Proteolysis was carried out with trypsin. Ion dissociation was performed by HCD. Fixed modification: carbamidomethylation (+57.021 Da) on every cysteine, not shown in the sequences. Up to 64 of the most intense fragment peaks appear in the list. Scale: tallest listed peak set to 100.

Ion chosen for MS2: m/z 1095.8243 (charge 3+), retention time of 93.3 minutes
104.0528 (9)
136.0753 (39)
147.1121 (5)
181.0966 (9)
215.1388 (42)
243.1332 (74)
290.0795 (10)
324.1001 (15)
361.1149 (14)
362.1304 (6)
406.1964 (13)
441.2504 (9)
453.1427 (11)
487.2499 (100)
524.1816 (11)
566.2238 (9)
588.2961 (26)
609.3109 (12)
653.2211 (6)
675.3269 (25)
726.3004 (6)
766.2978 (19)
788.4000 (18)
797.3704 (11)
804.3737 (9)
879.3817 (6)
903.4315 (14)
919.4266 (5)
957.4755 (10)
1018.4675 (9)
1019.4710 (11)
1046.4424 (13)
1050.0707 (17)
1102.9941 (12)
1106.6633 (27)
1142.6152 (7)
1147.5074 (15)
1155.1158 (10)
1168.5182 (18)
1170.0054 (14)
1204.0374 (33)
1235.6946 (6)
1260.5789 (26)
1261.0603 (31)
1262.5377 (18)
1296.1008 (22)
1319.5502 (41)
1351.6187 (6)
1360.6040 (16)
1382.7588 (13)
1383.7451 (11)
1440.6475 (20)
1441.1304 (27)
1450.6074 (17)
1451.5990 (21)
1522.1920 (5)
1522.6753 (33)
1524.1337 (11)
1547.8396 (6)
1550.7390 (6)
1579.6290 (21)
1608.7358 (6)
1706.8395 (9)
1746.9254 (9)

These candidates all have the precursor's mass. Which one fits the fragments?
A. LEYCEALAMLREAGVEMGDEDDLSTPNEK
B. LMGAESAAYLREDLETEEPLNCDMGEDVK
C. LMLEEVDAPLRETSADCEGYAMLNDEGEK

LEYCEALAMLREAGVEMGDEDDLSTPNEK, listed as A.

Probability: 99%
Annotation: imm. M 104.0528 | imm. Y 136.0753 | y1+ 147.1121 | a2+ 215.1388 | b2+ 243.1332 | internal-CE 290.0795 | internal-YC 324.1001 | internal-CEA 361.1149 | b3+ 406.1964 | internal-EYC 453.1427 | y4+ 487.2499 | internal-YCEA 524.1816 | b4+ 566.2238 | y5+ 588.2961 | y6+ 675.3269 | b6+ 766.2978 | y7+ 788.4000 | b14++ 804.3737 | b7+ 879.3817 | y8+ 903.4315 | y9+ 1018.4675 | y9+ isotope 1019.4710 | y19++ 1046.4424 | y20++ 1102.9941 | y10+ 1147.5074 | y21++ 1168.5182 | y22++ 1204.0374 | y23++ 1260.5789 | y11+ 1262.5377 | y24++ 1296.1008 | y12+ 1319.5502 | y25-H2O++ 1351.6187 | y25++ 1360.6040 | y26++ 1440.6475 | y13+ 1450.6074 | y13+ isotope 1451.5990 | y27++ 1522.1920 | b13+ 1550.7390 | y14+ 1579.6290 | b15+ 1706.8395